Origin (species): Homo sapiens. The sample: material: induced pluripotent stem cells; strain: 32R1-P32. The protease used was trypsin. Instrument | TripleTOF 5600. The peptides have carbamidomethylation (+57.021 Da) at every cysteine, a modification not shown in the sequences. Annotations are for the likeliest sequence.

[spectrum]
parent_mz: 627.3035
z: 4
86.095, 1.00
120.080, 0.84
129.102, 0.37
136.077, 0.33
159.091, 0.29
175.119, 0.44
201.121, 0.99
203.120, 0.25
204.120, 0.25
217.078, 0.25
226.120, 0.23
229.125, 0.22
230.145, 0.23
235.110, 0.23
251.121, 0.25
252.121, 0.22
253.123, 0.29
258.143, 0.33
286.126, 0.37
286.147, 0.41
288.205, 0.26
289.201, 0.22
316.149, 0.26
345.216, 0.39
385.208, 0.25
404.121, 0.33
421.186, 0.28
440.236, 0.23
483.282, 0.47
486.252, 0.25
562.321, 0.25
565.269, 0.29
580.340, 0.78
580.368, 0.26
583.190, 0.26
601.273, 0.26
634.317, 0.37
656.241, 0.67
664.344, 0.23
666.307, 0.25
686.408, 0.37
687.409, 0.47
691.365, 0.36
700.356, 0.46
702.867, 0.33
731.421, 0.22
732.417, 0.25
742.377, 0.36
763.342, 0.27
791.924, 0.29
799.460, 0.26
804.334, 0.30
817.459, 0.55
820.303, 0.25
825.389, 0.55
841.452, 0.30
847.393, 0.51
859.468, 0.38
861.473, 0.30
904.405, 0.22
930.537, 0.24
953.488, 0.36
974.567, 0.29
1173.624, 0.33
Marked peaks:
  345.216 y3 +PTK
  817.459 y7
  930.537 y8 +L
  1173.624 y10 +DQ
  847.393 y14++
  565.269 y14+++
  385.208 b4
  486.252 b5 +T
  601.273 b6 +D
  700.356 b7 +V
  129.102 y1-H2O
  799.460 y7-H2O
  201.121 a2
  258.143 a3
  316.149 internal-VTD
  404.121 internal-CDQ
  86.095 imm(L/I)
  159.091 imm(W)
ID: DLGVTDVLCEACDQLGWTKPTK (probable)
Modified residues: only the fixed ones; Mass error: -1.2 ppm; Intensity explained: 33%; Bonds covered: 9 of 21; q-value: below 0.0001; Source protein: Probable ATP-dependent RNA helicase DDX47 (DDX47, Q9H0S4); Position in protein: 28-49; Organism: Homo sapiens; Stretches of unproven order: D1-V4, C9-C12, D13-Q14, G16-K19, P20-K22